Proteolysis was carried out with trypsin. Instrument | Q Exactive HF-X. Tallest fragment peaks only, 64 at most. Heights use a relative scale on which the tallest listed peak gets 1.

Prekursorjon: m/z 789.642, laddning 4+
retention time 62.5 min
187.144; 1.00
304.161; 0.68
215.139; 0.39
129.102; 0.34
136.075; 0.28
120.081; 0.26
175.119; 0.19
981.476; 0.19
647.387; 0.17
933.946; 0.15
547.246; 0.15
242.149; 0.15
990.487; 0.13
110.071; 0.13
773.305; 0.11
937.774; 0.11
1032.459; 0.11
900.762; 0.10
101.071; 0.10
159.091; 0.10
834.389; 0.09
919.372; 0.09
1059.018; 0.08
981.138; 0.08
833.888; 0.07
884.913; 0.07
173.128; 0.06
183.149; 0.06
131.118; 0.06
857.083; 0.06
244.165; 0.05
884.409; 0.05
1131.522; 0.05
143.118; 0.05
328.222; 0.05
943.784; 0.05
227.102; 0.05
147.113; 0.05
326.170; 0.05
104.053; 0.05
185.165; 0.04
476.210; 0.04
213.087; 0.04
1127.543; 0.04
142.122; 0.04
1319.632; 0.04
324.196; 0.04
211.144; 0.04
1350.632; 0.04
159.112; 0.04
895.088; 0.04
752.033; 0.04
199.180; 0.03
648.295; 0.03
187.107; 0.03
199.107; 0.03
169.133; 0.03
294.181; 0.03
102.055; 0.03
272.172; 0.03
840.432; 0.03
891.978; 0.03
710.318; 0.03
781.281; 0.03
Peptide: no confident match
Measured neutral mass: 3154.539 Da